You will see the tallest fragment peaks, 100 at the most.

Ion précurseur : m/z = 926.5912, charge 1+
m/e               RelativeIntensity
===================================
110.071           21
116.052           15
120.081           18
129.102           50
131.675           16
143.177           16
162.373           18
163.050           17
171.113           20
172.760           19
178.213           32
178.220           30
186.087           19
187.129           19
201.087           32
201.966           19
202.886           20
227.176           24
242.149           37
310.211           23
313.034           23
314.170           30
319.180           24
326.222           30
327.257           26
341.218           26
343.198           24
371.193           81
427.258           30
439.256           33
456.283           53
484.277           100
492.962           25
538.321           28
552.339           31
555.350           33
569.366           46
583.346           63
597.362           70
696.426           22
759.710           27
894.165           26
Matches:
* GLAEILVLV (98%)
Cleavages seen: 6 of 8
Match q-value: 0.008
Protein match: Kelch-like protein 21 (KLHL21, Q9UJP4)
Residues: 283-291
Observed mass: 925.584 Da
Order not shown by the fragments: G1-L2, L8-V9
Ion assignments:
| m/z | ion |
|---|---|
| 171.113 | b2 |
| 242.149 | b3 |
| 314.170 | int(LAE) |
| 343.198 | a4 |
| 371.193 | b4 |
| 427.258 | int(LAEI) |
| 456.283 | a5 |
| 484.277 | b5 |
| 569.366 | a6 |
| 597.362 | b6 |
| 696.426 | b7 |

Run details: Source species: Homo sapiens. Sample details: extract: HLA-I bound peptides (immunoprecipitation). No protease digestion was performed before the peptides were measured. Instrument: Orbitrap Fusion Lumos (fragmentation by HCD).